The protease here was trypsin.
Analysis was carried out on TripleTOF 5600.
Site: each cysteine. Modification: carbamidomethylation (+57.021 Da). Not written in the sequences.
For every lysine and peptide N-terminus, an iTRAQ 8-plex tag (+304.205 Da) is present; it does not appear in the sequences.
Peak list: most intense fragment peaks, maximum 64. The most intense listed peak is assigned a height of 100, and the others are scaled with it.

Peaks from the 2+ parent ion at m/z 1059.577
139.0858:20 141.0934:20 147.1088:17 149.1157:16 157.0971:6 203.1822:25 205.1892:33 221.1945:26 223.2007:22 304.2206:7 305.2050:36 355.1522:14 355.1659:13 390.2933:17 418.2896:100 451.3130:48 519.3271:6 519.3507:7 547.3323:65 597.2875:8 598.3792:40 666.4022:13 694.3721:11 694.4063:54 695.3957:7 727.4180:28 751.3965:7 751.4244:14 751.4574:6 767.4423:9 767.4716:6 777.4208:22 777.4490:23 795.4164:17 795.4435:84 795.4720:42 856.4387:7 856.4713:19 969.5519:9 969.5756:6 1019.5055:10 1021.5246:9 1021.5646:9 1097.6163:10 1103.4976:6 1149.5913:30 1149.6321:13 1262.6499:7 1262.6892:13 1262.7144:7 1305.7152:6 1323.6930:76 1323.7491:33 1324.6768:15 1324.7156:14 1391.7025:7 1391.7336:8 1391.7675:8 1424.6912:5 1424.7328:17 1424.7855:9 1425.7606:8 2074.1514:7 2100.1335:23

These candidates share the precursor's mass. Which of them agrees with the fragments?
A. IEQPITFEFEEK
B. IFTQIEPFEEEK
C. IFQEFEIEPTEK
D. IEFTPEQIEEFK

Answer: D
b and y ions that find a matching peak: 5 for A, 4 for B, 5 for C and 16 for D.

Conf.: 99%
Explained peaks:
mz,ion
451.31,y1
598.38,y2
727.42,y3
856.47,y4
969.55,y5
1097.62,y6
1323.69,y8
1424.73,y9
418.29,b1
547.33,b2
694.41,b3
795.44,b4
1021.56,b6
1149.59,b7
1262.69,b8
1391.73,b9
1305.72,y8-H2O
777.42,y10-H2O(2+)
777.45,b4-H2O
390.29,a1
519.35,a2
666.40,a3